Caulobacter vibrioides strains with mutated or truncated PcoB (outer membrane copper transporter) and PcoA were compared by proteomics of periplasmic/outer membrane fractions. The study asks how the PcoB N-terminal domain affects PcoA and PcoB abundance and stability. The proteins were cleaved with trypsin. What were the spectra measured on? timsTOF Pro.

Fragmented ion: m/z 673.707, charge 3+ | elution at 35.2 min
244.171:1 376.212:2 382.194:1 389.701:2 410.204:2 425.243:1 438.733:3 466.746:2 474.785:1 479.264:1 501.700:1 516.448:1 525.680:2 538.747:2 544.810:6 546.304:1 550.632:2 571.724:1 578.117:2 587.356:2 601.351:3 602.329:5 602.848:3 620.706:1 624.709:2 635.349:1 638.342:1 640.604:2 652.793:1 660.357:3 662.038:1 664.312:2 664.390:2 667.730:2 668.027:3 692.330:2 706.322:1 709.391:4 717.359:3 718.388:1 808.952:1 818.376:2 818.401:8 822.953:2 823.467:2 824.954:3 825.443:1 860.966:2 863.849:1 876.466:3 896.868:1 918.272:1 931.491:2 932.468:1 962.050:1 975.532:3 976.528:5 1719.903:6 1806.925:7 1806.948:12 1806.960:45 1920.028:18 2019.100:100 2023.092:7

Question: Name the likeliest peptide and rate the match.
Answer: VLSAHRPDVIITDINMPK - high

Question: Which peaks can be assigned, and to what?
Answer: 602.329 y5; 717.359 y6; 818.401 y7; 931.491 y8; 824.954 y14(2+); 1719.903 y15; 1806.948 y16; 1920.028 y17; 664.390 b6; 876.466 b8; 438.733 b8(2+); 975.532 b9; 544.810 b10(2+); 601.351 b11(2+); 709.391 b13(2+); 822.953 b15(2+); 479.264 b9-H2O(2+); 668.027 parent-NH3(3+); 2019.100 parent

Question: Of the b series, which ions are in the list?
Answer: b6, b8, b9, b10, b11, b13 and b15.

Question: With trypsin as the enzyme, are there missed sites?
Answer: None were missed.

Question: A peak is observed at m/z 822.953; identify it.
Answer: The ion at m/z 822.953 is b15(2+), corresponding to the first 15 residues (VLSAHRPDVIITDIN), charge 2+.

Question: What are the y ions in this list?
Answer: y5, y6, y7, y8, y14, y15, y16 and y17.